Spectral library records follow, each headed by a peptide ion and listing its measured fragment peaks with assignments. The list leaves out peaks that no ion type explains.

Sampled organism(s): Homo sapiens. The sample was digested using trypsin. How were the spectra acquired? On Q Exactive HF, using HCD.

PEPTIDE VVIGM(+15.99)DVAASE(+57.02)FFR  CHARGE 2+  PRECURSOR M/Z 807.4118
884.43|999 (y7)
199.14|655 (b2)
171.15|474 (a2)
813.39|474 (y6)
1238.59|470 (y11-CH4SO)
175.12|440 (y1)
1098.53|387 (y9)
120.08|353 (imm F)
742.35|297 (y5)
983.50|265 (y8)
320.09|195 (internal GM(+15.99)D)
433.18|161 (internal IGM(+15.99)D)
469.25|149 (y3)
655.32|88 (y4)
631.31|87 (b6)
Confidence: 0.90

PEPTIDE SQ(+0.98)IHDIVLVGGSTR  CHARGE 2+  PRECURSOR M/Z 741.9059
175.12|999 (y1)
110.07|841 (imm H)
1016.58|654 (y10)
577.32|515 (y11++)
788.46|488 (y8)
689.39|435 (y7)
582.25|422 (b5)
901.55|364 (y9)
477.24|348 (y5)
217.08|253 (b2)
695.34|228 (b6)
467.23|205 (b4)
1153.62|196 (y11)
667.34|152 (a6)
794.40|128 (b7)
112.09|121 (imm R-NH3)
Confidence: 0.98

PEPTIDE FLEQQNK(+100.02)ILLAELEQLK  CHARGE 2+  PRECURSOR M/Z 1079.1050
1056.63|999 (y9)
830.47|801 (y7)
1169.71|630 (y10)
943.55|595 (y8)
233.17|406 (a2)
759.42|401 (y6)
1511.85|394 (y12)
630.39|324 (y5)
261.16|314 (b2)
988.48|229 (b7)
646.32|206 (b5)
1397.80|203 (y11)
371.19|195 (internal LEQ)
518.27|191 (b4)
390.21|139 (b3)
388.26|138 (y3)
260.20|136 (y2)
Confidence: 0.90